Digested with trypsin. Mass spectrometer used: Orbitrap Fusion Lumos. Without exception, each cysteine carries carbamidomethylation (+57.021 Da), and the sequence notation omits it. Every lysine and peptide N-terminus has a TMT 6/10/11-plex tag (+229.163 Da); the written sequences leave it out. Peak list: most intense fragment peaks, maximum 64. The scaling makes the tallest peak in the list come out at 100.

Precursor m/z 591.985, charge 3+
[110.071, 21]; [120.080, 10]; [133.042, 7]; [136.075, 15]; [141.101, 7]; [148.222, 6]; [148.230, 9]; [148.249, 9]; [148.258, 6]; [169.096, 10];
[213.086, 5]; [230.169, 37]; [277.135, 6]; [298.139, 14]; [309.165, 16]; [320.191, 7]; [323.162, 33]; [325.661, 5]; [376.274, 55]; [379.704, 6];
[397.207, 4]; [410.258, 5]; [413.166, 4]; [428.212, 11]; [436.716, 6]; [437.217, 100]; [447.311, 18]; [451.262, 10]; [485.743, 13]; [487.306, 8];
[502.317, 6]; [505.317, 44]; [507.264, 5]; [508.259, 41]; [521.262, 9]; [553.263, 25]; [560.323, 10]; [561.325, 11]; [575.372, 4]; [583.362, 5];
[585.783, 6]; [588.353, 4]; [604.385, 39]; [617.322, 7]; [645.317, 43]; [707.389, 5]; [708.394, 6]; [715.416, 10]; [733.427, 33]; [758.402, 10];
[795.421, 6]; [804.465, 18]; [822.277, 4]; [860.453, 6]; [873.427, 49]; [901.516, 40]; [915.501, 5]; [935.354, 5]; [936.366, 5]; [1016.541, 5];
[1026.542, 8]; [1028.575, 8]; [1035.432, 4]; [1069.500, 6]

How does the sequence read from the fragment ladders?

The precursor at m/z 591.985, charge 3+, has a neutral mass of 1772.933 Da.

y series, reading in from the C-terminus, initial value water plus a proton (19.018):
y1 376.274: +357.256 = K(+229.16)
y2 505.317: +129.043 = E
y3 604.385: +99.068 = V
y4 733.427: +129.042 = E
y5 804.465: +71.038 = A
y6 901.516: +97.051 = P
y7 1016.541: +115.025 = D
From the last y ion up to MH+: 757.40 = a gap of unknown composition

b ions read from the N-terminal end; the starting point is a proton (1.007):
b2 508.259: +507.252 = a mass that would fit D + Y, or M + M(+15.99), after taking off the terminal +229.16
b3 645.317: +137.058 = H
b4 758.402: +113.085 = L/I
b5 873.427: +115.025 = D

Combined: [507.252 Da]HLDPAEVEK. These steps give only the mass of each gap. Any L could be I.

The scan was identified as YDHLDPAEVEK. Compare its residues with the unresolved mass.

507.252 = [TMT6plex]-YD (calculated 507.253)
Total: 1772.935 Da calculated, 1772.933 Da from the precursor.

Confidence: 99%
Annotated peaks:
110.071: immonium H
136.075: immonium Y
141.101: PA-CO internal
169.096: PA internal
213.086: DP internal
230.169: intact tag
298.139: PAE internal
323.162: b3 2+
376.274: y1
379.704: b4 2+
397.207: LDPA internal
413.166: DPAE internal
428.212: b5-H2O 2+
437.217: b5 2+
451.262: y6 2+
485.743: b6 2+
487.306: y2-H2O
505.317: y2
508.259: b2
521.262: b7 2+
585.783: b8 2+
604.385: y3
617.322: a3
645.317: b3
715.416: y4-H2O
733.427: y4
758.402: b4
804.465: y5
873.427: b5
901.516: y6
1016.541: y7